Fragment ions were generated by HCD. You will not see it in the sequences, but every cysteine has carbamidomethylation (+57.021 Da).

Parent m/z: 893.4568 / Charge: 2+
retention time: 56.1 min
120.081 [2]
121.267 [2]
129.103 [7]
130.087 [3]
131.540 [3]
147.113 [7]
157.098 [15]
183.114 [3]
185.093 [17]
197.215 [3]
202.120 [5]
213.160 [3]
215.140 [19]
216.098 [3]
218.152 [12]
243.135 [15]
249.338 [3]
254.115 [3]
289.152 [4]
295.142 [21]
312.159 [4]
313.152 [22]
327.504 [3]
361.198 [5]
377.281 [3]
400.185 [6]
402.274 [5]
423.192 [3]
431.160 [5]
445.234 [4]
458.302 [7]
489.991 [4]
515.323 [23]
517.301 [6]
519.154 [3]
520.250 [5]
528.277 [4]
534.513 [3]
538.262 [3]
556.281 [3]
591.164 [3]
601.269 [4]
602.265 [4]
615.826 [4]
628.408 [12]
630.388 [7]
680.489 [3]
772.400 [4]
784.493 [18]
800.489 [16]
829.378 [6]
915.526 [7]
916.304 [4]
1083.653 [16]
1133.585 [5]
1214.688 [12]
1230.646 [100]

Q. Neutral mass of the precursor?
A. 1784.899 Da, found by subtracting 1.00728 from the m/z and multiplying the difference by 2.

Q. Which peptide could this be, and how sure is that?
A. GVSPSQPSMDGILDAIAK [0.99]

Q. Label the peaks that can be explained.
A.
y1 147.113
y2 218.152
y4 402.274
y5 517.301
y6 630.388
y8 800.489
y9 915.526
y11 1133.585
y12 1230.646
y12++ 615.826
b2 157.098
b6 556.281
y1-NH3 130.087
b6-H2O 538.262
a2 129.103
a6 528.277
internal SP 185.093
internal SQ 216.098
internal PSQ-H2O 295.142
internal PSQ 313.152
internal SPSQ 400.185
internal PSMD 431.160
internal PSMDGI 601.269

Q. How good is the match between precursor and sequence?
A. Calculation gives m/z 893.4562, hence an error of +0.7 ppm.